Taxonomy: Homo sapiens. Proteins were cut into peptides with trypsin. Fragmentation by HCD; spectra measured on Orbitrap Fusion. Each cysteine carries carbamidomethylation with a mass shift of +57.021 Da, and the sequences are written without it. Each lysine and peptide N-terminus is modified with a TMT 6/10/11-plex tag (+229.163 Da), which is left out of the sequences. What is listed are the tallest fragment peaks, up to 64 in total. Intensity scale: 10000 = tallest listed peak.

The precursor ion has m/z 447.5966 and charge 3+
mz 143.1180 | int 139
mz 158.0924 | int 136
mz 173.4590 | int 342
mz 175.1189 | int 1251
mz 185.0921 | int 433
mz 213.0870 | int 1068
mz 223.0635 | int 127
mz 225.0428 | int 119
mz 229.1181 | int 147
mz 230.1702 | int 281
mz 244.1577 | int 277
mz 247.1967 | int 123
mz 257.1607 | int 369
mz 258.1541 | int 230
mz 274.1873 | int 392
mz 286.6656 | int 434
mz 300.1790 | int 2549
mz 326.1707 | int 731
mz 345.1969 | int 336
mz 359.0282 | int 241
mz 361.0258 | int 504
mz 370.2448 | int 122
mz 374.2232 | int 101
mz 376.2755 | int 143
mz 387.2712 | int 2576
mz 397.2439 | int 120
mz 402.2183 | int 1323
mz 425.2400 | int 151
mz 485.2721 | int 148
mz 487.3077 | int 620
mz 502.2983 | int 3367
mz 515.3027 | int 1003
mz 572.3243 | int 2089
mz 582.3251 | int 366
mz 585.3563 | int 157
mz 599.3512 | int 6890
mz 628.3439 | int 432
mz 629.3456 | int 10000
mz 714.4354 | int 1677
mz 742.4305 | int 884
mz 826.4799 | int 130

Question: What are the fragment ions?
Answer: {"y1": 175.1189, "y2": 274.1873, "y3": 387.2712, "y4": 502.2983, "y5": 599.3512, "y5++": 300.1790, "y8": 826.4799, "b1": 345.1969, "b2": 402.2183, "b3": 515.3027, "b4": 572.3243, "b5": 629.3456, "b6": 742.4305, "y1-NH3": 158.0924, "y2-NH3": 257.1607, "y3-NH3": 370.2448, "y4-NH3": 485.2721, "y5-NH3": 582.3251, "a2": 374.2232, "a3": 487.3077, "a6": 714.4354, "internal PD-CO": 185.0921, "internal PD": 213.0870, "internal DI": 229.1181, "internal LPD": 326.1707, "internal PDIV": 425.2400, "cleaved tag": 230.1702}

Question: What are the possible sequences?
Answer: DGLGGLPDIVR, 99%

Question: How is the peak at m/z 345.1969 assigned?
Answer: m/z 345.1969 represents b1, namely the first residue (D), charge 1+.

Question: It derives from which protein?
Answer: Ubiquitin carboxyl-terminal hydrolase 5 (USP5, P45974), residues 134 to 144.

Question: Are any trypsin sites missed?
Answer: There are none.